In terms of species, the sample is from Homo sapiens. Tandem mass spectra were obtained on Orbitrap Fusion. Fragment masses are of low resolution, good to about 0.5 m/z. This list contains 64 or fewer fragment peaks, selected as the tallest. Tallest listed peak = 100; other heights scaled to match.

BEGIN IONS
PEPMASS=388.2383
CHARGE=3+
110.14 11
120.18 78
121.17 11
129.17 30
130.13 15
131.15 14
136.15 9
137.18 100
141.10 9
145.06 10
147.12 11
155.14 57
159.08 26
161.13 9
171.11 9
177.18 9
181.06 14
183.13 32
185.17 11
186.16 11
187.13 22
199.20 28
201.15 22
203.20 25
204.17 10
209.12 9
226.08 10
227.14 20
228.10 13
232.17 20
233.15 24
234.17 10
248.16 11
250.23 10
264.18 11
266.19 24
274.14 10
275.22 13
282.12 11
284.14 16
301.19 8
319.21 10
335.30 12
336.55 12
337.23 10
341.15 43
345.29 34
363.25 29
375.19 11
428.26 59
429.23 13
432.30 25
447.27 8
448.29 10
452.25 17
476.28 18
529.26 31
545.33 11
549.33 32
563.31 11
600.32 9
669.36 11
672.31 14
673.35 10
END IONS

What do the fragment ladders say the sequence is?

Neutral mass 1161.693 Da (precursor m/z 388.2383, 3+).

y series, C-terminal residue first, counted from water plus a proton (19.018):
y(n) 155.14: +136.12 = an unassigned stretch
y(n) 284.14: +129.00 = E
y(n) 341.15: +57.01 = G
y(n) 428.26: +87.11 = S
y(n) 529.26: +101.00 = T
y(n) 600.32: +71.06 = A
Step from the last y ion to MH+: 562.38 = an unassigned stretch

b series, reading in from the N-terminus, initial value a proton (1.007):
b(n) 250.23: +249.22 = an unassigned stretch
b(n) 363.25: +113.02 = L/I
b(n) 476.28: +113.03 = L/I
b(n) 563.31: +87.03 = S

These singly charged ions give only part of the sequence: [249.22 Da]LLSATSGE[136.12 Da]. L is written for L/I.

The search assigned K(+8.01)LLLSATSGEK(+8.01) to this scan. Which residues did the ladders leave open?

249.22 Da is K(+8.01)L, whose residues add up to 249.193.
136.12 Da is K(+8.01), whose residues add up to 136.109.
The peptide's calculated mass is 1161.694 Da.

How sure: 0.99
Explained peaks: 137.18 is y1-H2O; 428.26 is y4; 155.14 is y1; 341.15 is y3; 345.29 is b3-H2O; 529.26 is y5; 363.25 is b3; 233.15 is b2-NH3; 232.17 is b2-H2O; 476.28 is b4; 284.14 is y2; 429.23 is y4 isotope; 335.30 is a3 or y7-H2O++; 563.31 is b5; 250.23 is b2; 600.32 is y6